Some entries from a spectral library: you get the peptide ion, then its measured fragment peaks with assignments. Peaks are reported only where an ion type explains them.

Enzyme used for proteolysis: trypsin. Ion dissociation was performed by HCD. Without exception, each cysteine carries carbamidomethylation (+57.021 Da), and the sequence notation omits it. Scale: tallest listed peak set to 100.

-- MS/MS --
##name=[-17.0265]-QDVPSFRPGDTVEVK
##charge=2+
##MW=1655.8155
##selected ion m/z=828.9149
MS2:
129.102,37(y1-18) 130.086,35(y1-17) 147.113,60(y1) 157.097,6(int(PS-28))
167.081,4(int(PS-18)) 183.113,4(int(TV-18)) 185.092,7(int(PS)) 201.123,11(int(TV))
228.170,7(y2-18) 229.118,7(int(VE)) 246.181,67(y2) 298.140,7(a3)
330.166,4(int(TVE)) 357.212,21(y3-18) 371.157,4(int(PGDT)) 375.224,18(y3)
488.262,4(int(PSFR)) 492.210,5(b5-18) 575.340,22(y5) 599.266,6(int(PGDTVE))
657.838,7(y12-17^2) 666.351,30(y12^2) 715.885,53(y13^2) 813.388,23(b7)
819.906,8(precursor-18^2) 844.439,15(y8) 1000.541,4(y9) 1082.490,72(b10)
1165.528,11(b11-18) 1183.538,35(b11) 1254.611,19(a12) 1282.608,28(b12)
1331.688,8(y12) 1383.654,34(a13) 1411.649,100(b13) 1482.719,12(a14)
1510.721,21(b14)
Est. probability: 0.99

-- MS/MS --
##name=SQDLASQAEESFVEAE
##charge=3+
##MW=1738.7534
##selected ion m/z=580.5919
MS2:
120.081,62(imm(F)) 130.050,26(y1-18) 148.060,100(y1) 198.087,8(b2-18)
199.071,8(b2-17) 201.087,20(y2-18) 201.124,8(int(DL-28)) 207.113,6(int(SF-28))
216.098,34(b2) 219.097,60(y2) 219.148,7(int(FV-28)) 229.118,22(int(DL))
235.109,9(int(SF)) 247.144,7(int(FV)) 287.135,6(int(ASQ)) 300.156,14(int(DLA))
314.097,7(b3-17) 330.129,10(y3-18) 331.125,37(b3) 348.141,5(y3)
364.149,5(int(ESF)) 416.215,5(a4) 426.198,5(b4-18) 444.208,17(b4)
463.217,6(int(ESFV)) 497.236,10(b5-18) 498.223,5(b5-17) 515.245,26(b5)
584.270,5(b6-18) 602.281,8(b6) 712.323,7(b7-18) 713.316,5(b7-17)
730.336,12(b7) 783.365,7(b8-18) 801.369,13(b8) 930.419,5(b9)
931.416,6(b9 M+1) 1059.462,6(b10) 1128.476,17(b11-18) 1146.485,7(b11)
1275.556,5(b12-18)
Est. probability: 0.99

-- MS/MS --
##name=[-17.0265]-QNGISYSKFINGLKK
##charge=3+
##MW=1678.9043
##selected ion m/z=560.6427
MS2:
120.081,56(imm(F)) 129.102,83(y1-18) 130.086,18(y1-17) 136.076,27(imm(Y))
147.112,22(y1) 226.082,19(b2) 265.092,9(b3-18) 275.208,15(y2)
283.103,25(b3) 285.155,6(int(NGI)) 368.192,20(a4) 396.188,12(b4)
445.312,12(y4) 517.825,23(y9^2) 554.972,14(precursor-17^3) 599.355,23(y10^2)
642.869,100(y11^2) 672.444,14(y6) 727.923,16(y13^2) 1034.636,10(y9)
Est. probability: 0.99

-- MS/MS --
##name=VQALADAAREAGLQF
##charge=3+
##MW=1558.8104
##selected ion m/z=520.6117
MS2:
120.081,100(imm(F)) 166.086,94(y1) 211.107,22(b2-17) 228.134,75(b2)
276.134,21(y2-18) 277.117,40(y2-17) 294.145,10(y2) 299.171,51(b3)
513.273,8(b10^2) 577.301,32(b12^2) 1096.574,10(b11) 1153.597,39(b12)
1266.686,10(b13)
Est. probability: 0.99

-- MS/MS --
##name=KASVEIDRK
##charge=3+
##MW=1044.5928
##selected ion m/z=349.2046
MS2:
74.061,3(y1^2) 84.045,14(imm(E-18)) 84.081,100(imm(K-17)) 86.097,32(imm(L/I))
101.108,3(a1) 102.055,25(imm(E)) 112.087,3(imm(R-17)) 129.102,39(y1-18)
130.086,3(y1-17) 131.082,2(int(AS-28)) 147.113,4(y1) 152.110,13(y2^2)
159.077,3(int(AS)) 159.113,12(int(SV-28)) 183.113,4(b2-17) 187.108,4(int(SV))
200.139,3(b2) 229.118,2(int(VE)) 258.147,2(b5^2) 266.167,7(y4^2)
270.144,3(b3-17) 286.188,3(y2-17) 287.168,4(b3) 303.214,10(y2)
321.683,4(y5-18^2) 343.529,30(precursor-17^3) 369.215,4(b4-17) 380.222,3(y6^2)
401.215,2(y3-17) 418.241,19(y3) 423.736,4(y7^2) 459.256,11(y8^2)
498.257,4(b5-17) 515.283,5(b5) 531.325,16(y4) 642.358,5(y5-18)
660.367,11(y5) 759.436,3(y6)
Est. probability: 0.99